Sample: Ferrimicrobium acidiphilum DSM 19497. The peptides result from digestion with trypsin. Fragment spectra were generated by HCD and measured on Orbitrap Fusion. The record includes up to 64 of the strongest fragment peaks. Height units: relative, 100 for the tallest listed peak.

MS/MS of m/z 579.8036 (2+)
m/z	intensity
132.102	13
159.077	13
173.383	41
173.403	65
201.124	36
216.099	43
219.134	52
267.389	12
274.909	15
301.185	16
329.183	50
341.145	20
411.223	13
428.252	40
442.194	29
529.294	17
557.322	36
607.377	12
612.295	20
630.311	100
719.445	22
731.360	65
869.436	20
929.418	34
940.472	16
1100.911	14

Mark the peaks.
132.102: y1+ +L | 219.134: y2+ +S | 630.311: y7+ | 731.360: y8+ +T | 216.099: b2+ +NT | 329.183: b3+ +L | 428.252: b4+ +V | 529.294: b5+ +T | 869.436: b9+ | 940.472: b10+ +A | 201.124: y2-H2O+ | 612.295: y7-H2O+ | 411.223: b4-NH3+ | 301.185: a3+ | 159.077: internal AS | 341.145: internal PGAD

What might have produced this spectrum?
NTLVTPGADASL
P(correct): 0.99

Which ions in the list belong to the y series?
y1, y2, y7 and y8.

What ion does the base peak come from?
For m/z 630.311, the assignment is y7+: the last 7 residues (PGADASL), charge 1+.

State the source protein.
Phosphoribosylformylglycinamidine synthase subunit PurL (purL, A0A0D8FVE9), residues 432 to 443.